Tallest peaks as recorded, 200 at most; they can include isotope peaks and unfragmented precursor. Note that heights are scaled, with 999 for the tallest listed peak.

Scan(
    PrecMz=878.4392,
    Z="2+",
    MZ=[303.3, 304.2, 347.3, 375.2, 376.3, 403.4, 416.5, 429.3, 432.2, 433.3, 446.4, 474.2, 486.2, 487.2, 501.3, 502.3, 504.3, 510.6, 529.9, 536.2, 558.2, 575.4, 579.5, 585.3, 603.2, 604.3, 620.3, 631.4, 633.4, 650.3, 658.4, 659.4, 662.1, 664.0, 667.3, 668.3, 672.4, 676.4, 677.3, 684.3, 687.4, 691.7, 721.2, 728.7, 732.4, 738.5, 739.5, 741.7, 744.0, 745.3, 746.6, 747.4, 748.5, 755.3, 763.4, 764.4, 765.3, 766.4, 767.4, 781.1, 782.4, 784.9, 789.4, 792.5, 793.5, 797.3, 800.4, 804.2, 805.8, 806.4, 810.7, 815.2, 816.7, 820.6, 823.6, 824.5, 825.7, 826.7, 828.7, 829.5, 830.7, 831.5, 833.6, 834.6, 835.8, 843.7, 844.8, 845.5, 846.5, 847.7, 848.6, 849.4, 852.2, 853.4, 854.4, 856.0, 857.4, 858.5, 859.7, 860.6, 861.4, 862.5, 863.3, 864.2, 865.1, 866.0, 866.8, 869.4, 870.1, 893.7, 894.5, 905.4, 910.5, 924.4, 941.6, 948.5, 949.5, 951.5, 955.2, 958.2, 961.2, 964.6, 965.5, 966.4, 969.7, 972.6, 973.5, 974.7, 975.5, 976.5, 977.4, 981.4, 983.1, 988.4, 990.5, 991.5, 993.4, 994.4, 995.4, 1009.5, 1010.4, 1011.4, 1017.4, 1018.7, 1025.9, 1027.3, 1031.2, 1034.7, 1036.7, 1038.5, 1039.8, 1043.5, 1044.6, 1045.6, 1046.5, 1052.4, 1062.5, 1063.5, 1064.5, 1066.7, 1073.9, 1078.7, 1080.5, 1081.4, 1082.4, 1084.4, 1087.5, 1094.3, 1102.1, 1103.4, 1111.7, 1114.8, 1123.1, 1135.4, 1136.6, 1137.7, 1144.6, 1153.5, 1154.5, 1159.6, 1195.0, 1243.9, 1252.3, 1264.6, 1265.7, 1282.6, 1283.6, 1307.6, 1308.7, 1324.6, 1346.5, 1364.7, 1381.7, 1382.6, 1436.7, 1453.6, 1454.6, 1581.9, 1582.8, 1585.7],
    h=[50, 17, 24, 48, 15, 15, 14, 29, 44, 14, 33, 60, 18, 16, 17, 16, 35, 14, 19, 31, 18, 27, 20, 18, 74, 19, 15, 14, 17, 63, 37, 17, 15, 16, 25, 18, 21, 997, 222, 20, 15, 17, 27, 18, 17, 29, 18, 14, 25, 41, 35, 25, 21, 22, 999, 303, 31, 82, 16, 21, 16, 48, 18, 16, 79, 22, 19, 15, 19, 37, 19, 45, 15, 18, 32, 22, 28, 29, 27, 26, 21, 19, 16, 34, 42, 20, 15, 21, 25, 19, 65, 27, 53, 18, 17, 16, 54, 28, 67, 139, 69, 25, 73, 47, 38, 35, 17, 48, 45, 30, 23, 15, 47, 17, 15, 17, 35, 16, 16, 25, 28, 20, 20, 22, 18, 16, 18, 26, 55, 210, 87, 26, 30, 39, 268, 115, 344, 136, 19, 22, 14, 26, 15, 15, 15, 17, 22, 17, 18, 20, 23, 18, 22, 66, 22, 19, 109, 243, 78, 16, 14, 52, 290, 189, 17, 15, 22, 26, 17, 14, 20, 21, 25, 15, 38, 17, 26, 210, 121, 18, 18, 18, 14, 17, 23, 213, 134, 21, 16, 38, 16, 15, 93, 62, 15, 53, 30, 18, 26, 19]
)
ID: AVGFVEYNLSPFEQR, probability 0.99
PTMs: none
Chemical formula: C81H118N20O24
Precursor error: +0.6 ppm
Bond coverage: 8 of 14
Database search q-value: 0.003
Peptide ends: one end was not made by the enzyme
Ion assignments: 303.3 y2 | 432.2 y3 | 676.4 y5 | 763.4 y6 | 990.5 y8 | 1153.5 y9 | 1282.6 y10 | 1381.7 y11 | 375.2 b4 | 474.2 b5 | 603.2 b6 | 766.4 b7 | 993.4 b9 | 1080.5 b10 | 1324.6 b12 | 1453.6 b13 | 745.3 y6-H2O | 1136.6 y9-NH3 | 863.3 b8-NH3 | 975.5 b9-H2O | 976.5 b9-NH3 | 1062.5 b10-H2O | 1063.5 b10-NH3 | 1307.6 b12-NH3 | 965.5 a9 | 376.3 b4 13C | 433.3 y3 13C | 604.3 b6 13C | 677.3 y5 13C | 764.4 y6 13C | 767.4 b7 13C | 864.2 b8-NH3 13C | 977.4 b9-NH3 13C | 991.5 y8 13C | 994.4 b9 13C | 1064.5 b10-NH3 13C | 1081.4 b10 13C | 1137.7 y9-NH3 13C | 1154.5 y9 13C | 1283.6 y10 13C | 1308.7 b12-NH3 13C | 1382.6 y11 13C | 1454.6 b13 13C

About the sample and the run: The sample material stems from Magallana gigas. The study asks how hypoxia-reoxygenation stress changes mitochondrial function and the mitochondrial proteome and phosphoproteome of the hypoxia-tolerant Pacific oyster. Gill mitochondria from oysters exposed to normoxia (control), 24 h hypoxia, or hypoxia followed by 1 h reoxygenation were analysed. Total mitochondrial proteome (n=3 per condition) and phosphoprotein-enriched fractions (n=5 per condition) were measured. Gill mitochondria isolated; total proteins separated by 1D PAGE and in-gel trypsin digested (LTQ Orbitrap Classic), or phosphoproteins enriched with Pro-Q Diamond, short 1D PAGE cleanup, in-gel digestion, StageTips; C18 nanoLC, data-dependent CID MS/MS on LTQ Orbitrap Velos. Sample conditions: material: gill mitochondria; extract: phosphoprotein-enriched mitochondrial proteins. The protein sample was treated with trypsin for digestion. MS2 resolution: low (0.5 m/z tolerance).